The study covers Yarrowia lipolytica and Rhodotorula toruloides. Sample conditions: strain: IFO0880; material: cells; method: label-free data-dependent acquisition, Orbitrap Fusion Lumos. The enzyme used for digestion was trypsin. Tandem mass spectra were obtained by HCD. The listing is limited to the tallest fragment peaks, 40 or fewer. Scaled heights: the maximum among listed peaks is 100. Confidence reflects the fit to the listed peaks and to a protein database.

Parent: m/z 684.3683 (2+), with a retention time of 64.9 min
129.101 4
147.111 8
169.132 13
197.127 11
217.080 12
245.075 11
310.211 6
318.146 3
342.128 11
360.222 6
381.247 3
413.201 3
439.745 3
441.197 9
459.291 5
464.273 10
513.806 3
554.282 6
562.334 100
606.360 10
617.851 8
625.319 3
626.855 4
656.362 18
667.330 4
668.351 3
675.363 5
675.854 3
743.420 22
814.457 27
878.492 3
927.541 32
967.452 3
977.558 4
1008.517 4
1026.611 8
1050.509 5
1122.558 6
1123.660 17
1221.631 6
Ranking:
* DEPVLAHFVNVK [99%]
Elemental formula: C63H98N16O18 | Mass error: -1.8 ppm | Backbone bonds with an ion: 11 of 11 | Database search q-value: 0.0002 | Organism: Rhodotorula toruloides | Neutral mass: 1366.722 Da
Assignments:
129.101 4 y1-H2O
147.111 8 y1
169.132 13 int PV-CO
197.127 11 int PV
217.080 12 a2
245.075 11 b2
310.211 6 int PVL
318.146 3 ?
342.128 11 b3
360.222 6 y3
381.247 3 int PVLA
413.201 3 a4
439.745 3 ?
441.197 9 b4
459.291 5 y4
464.273 10 y8^2
513.806 3 y9^2
554.282 6 b5
562.334 100 y10^2
606.360 10 y5
617.851 8 y11-H2O^2
625.319 3 b6
626.855 4 y11^2
656.362 18 ?
667.330 4 ?
668.351 3 ?
675.363 5 p-H2O^2
675.854 3 p-NH3^2
743.420 22 y6
814.457 27 y7
878.492 3 ?
927.541 32 y8
967.452 3 ?
977.558 4 ?
1008.517 4 b9
1026.611 8 y9
1050.509 5 ?
1122.558 6 b10
1123.660 17 y10
1221.631 6 b11